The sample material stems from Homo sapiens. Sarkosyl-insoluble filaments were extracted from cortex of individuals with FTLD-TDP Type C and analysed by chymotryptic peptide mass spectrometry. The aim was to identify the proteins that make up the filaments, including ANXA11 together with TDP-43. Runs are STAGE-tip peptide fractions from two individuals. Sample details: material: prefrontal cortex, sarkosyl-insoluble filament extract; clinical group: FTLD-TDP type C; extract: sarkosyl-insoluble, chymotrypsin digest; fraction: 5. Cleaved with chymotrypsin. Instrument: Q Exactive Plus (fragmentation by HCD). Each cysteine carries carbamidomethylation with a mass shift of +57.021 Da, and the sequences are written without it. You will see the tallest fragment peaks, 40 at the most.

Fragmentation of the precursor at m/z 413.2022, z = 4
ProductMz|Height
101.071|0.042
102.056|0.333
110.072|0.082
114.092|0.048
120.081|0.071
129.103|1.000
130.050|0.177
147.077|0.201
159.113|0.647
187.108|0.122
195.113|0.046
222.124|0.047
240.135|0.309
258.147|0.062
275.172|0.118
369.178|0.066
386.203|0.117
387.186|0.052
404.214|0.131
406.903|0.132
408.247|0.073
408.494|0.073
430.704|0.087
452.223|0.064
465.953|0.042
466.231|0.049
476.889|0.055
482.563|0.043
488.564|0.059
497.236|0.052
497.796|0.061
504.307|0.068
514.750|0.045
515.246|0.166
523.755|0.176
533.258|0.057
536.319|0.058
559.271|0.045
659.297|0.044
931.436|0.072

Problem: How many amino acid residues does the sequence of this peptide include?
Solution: 14 amino acid residues.

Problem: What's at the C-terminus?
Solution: Glutamine (Q).

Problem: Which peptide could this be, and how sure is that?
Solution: {"SVKEETKEDAEEKQ": "firm"}

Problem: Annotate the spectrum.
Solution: y1 at 147.08; y2 at 275.17; y3 at 404.21; y4 at 533.26; y12+++ at 488.56; b2 at 187.11; b9++ at 523.76; b10++ at 559.27; y1-NH3 at 130.05; y2-NH3 at 258.15; y3-H2O at 386.20; y3-NH3 at 387.19; y4-H2O at 515.25; y11-H2O++ at 659.30; b9-H2O++ at 514.75; a2 at 159.11; imm(Q) at 101.07; imm(E) at 102.06

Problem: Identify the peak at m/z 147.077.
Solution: The peak at m/z 147.077 is y1: the last residue (Q), charge 1+.

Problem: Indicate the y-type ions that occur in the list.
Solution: y1, y2, y3, y4 and y12.